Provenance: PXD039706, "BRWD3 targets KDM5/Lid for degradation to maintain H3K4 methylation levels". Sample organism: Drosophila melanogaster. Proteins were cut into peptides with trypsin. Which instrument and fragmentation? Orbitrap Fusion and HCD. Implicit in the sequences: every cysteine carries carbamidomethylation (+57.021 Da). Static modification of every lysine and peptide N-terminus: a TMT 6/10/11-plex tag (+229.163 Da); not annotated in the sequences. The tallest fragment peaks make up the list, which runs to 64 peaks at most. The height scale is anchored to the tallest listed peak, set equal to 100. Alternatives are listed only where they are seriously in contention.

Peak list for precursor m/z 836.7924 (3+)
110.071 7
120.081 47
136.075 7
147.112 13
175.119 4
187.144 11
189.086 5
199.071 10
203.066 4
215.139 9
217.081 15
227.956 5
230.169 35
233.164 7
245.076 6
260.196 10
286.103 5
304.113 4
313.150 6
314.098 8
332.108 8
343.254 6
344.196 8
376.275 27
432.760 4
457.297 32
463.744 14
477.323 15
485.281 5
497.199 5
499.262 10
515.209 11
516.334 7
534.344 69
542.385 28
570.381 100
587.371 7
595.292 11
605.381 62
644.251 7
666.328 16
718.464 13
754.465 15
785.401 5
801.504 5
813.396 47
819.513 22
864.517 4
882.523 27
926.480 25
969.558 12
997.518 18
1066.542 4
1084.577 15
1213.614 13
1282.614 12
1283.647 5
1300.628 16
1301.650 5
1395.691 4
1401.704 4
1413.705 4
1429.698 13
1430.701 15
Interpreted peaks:
- 376.275: y1
- 477.323: y2
- 534.344: y3
- 605.381: y4
- 718.464: y5
- 819.513: y6
- 343.254: b1
- 457.297: b2
- 570.381: b3
- 754.465: b5
- 882.523: b6
- 969.558: b7
- 1084.577: b8
- 1213.614: b9
- 1429.698: b11
- 516.334: y3-H2O
- 587.371: y4-H2O
- 801.504: y6-H2O
- 864.517: b6-H2O
- 542.385: a3
- 1401.704: a11
- 187.144: IT-CO internal
- 189.086: ES-CO internal
- 199.071: ES-H2O internal
- 203.066: SD internal
- 215.139: IT internal
- 217.081: ES internal
- 245.076: DE internal
- 313.150: PSQ internal
- 314.098: SDE-H2O internal
- 332.108: SDE internal
- 515.209: PSQSD internal
- 644.251: PSQSDE internal
- 120.081: imm(F)
- 230.169: tag ion
- 1430.701: b11+i
Sequences that fit:
1. INIPSQSDESEFITIAGTK [99%]
Formula: C105[13C]8H184N24[15N]2O37
Theoretical neutral mass: 2507.3525 Da
Mass error: +1.2 ppm
Bonds covered: 15 of 18
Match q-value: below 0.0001
Protein match: Drosophila dodeca-satellite protein 1 (Dp1, Q9U982)
Protein's organism: Drosophila melanogaster
Observed mass: 2507.355 Da